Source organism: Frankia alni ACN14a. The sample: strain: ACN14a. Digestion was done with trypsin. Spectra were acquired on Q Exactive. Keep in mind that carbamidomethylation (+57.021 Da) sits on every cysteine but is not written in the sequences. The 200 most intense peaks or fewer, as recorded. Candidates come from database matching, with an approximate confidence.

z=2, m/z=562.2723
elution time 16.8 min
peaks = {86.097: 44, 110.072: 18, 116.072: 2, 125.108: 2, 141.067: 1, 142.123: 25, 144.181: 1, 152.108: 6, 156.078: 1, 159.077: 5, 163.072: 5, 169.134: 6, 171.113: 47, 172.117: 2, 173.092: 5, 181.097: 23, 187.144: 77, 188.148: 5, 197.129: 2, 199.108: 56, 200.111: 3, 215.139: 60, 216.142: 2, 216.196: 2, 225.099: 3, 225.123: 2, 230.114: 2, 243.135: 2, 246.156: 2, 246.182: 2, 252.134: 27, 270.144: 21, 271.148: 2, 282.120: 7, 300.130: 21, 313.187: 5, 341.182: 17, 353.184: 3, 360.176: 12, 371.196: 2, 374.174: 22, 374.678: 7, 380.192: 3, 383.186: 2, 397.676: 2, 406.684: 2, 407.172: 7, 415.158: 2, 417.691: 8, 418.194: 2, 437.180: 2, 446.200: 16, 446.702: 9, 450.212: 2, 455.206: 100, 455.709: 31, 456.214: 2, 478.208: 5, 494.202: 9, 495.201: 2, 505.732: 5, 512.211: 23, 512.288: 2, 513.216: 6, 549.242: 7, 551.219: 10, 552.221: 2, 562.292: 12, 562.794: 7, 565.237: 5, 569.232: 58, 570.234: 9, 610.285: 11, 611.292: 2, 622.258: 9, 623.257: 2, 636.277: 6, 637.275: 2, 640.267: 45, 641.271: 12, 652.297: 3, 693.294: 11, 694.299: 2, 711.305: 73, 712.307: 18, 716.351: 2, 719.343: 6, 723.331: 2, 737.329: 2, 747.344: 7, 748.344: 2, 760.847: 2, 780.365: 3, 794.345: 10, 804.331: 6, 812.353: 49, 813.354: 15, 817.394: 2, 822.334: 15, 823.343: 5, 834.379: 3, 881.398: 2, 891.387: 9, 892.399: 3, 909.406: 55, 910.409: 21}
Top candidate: ITPTAAGPDHSG 99%
Molecular formula: C47H74N14O18
Theoretical neutral mass: 1122.5306 Da
Explained intensity: 80%
Source protein: ATP/GTP-binding protein (FRAAL6225, Q0RCH6)
Residues: 125-136
Precursor neutral mass: 1122.530 Da
Order taken from the database: S11-G12
Ions assigned: imm(L/I) (86.097); imm(H) (110.072); y2 (163.072); internal TP-CO (171.113); internal TP-CO M+1 (172.117); internal TA (173.092); internal TP-H2O (181.097); a2 (187.144); a2 M+1 (188.148); b2-H2O (197.129); internal TP (199.108); internal TP M+1 (200.111); b2 (215.139); b2 M+1 (216.142); internal HS (225.099); internal PTA-H2O (252.134); internal PTA (270.144); internal PTA M+1 (271.148); y3-H2O (282.120); y3 (300.130); internal PTAA (341.182); y9-H2O++ (397.676); y9++ (406.684); y4 (415.158); internal PDHS (437.180); y10-H2O++ (446.200); y10-H2O++ M+1 (446.702); y10++ (455.206); y10++ M+1 (455.709); y10++ M+2 (456.214); y5-H2O (494.202); y5-H2O M+1 (495.201); y11++ (505.732); y5 (512.211); y5 M+1 (513.216); y6-H2O (551.219); y6-H2O M+1 (552.221); y6 (569.232); y6 M+1 (570.234); y7-H2O (622.258); y7-H2O M+1 (623.257); y7 (640.267); y7 M+1 (641.271); y8-H2O (693.294); y8-H2O M+1 (694.299); y8 (711.305); y8 M+1 (712.307); y9-H2O (794.345); y9 (812.353); y9 M+1 (813.354); y10 (909.406); y10 M+1 (910.409)